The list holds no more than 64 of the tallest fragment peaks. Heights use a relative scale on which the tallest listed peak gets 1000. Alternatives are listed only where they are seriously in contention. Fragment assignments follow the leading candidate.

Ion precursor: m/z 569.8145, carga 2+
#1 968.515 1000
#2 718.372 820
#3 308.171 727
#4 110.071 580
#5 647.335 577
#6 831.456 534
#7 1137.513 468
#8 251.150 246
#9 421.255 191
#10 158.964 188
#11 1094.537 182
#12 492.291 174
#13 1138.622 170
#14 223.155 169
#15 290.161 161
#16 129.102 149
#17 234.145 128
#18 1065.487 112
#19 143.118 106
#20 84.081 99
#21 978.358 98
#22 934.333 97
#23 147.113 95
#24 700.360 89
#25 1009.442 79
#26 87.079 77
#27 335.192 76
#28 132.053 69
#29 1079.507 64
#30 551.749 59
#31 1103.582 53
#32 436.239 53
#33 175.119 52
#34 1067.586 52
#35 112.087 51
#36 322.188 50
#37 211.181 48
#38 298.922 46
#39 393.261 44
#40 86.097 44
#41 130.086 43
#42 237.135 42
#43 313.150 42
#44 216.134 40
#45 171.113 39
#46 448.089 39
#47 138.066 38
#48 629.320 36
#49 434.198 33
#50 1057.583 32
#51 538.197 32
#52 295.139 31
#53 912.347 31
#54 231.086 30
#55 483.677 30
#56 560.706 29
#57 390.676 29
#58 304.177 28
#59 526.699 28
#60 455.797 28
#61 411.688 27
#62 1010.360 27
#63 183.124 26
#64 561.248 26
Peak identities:
| m/z | ion |
|---|---|
| 968.515 | y9 |
| 718.372 | y7 |
| 308.171 | b3 |
| 110.071 | imm H |
| 647.335 | y6 |
| 831.456 | y8 |
| 251.150 | int. HL |
| 421.255 | b4 |
| 492.291 | b5 |
| 1138.622 | parent |
| 223.155 | int. HL-28 |
| 290.161 | b3-18 |
| 129.102 | y1-18 |
| 234.145 | y2 |
| 143.118 | a2 |
| 84.081 | imm K-17 |
| 147.113 | y1 |
| 700.360 | y7-18 |
| 335.192 | y3 |
| 436.239 | y4 |
| 1067.586 | y10 |
| 322.188 | int. HLA |
| 393.261 | a4 |
| 86.097 | imm L/I |
| 130.086 | y1-17 |
| 237.135 | int. VH |
| 313.150 | int. PNT |
| 216.134 | y2-18 |
| 171.113 | b2 |
| 629.320 | y6-18 |
| 295.139 | int. PNT-18 |
ID: AVHLAPNTTSK (99%)
Modified residues: none | Elemental formula: C49H83N15O16 | Error: +0.2 ppm | Species: Candidatus Nitrosocaldus | Order taken from the database: P6-N7

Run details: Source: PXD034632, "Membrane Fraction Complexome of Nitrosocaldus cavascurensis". Sample organism: Candidatus Nitrosocaldus cavascurensis. The study investigates the subunit composition of the archaeal ammonia monooxygenase (AMO) complex using blue-native PAGE complexome profiling of membrane protein complexes. This dataset covers the thermophilic ammonia-oxidizing archaeon Nitrosocaldus cavascurensis, grown as a bioreactor batch culture; selected gel bands from one membrane preparation were analysed by mass spectrometry. Sample details: material: cell membrane fraction; medium: freshwater medium with 1 mM ammonium chloride and 1 mM pyruvate; setting: bioreactor batch culture at 68 °C, pH 7.0; extract: n-dodecyl-beta-D-maltoside solubilized membrane proteins, blue-native PAGE gel bands. The proteins had been digested by trypsin. The spectra were recorded on Q Exactive HF. Where isotope peaks gave a fragment's charge, it was converted to its singly charged m/z.